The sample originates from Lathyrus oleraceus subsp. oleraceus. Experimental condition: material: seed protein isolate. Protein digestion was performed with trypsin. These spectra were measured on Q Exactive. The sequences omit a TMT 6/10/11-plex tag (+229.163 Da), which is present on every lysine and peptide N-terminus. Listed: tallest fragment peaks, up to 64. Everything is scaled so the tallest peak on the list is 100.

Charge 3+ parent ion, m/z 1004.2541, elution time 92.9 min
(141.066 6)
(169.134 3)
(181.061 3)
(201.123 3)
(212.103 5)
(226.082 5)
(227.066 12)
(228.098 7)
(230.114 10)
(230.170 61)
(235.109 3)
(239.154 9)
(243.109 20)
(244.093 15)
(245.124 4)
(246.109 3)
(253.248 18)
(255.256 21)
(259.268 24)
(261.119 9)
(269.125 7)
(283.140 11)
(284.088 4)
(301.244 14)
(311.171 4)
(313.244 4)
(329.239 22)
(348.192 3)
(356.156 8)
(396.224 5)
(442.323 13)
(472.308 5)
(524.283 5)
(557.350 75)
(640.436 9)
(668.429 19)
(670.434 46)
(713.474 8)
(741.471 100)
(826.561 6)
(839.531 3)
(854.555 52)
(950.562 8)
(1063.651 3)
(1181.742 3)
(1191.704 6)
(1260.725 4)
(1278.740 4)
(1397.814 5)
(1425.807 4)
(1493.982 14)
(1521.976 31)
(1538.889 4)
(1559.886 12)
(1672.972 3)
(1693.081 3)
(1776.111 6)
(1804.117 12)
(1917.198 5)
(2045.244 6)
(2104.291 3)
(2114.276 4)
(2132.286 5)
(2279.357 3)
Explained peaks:
201.12  int LS
212.10  int TQ-H2O
228.10  int SGT-H2O
230.11  int TQ
230.17  cleaved tag
235.11  int SF
243.11  y2-H2O
244.09  y2-NH3
246.11  int SGT
261.12  y2
283.14  int PGQ
301.24  a1
311.17  int PVN
329.24  b1
348.19  int SFL
396.22  int PGQL
442.32  b2
472.31  int NK
524.28  int PGQLQ
557.35  b3
668.43  int PVNK
670.43  b4
713.47  a5
741.47  b5
826.56  a6
854.56  b6
1493.98  a10
1521.98  b10
1776.11  a13
1804.12  b13
1917.20  b14
2045.24  b15
2104.29  a16
2114.28  b16-H2O
2132.29  b16
2279.36  b17
Best hit: VLDLAIPVNKPGQLQSFLLSGTQN, 0.99
Mods: only the fixed ones
Error: +4.5 ppm
Share of listed intensity explained: 76%
Termini: one end was not made by the enzyme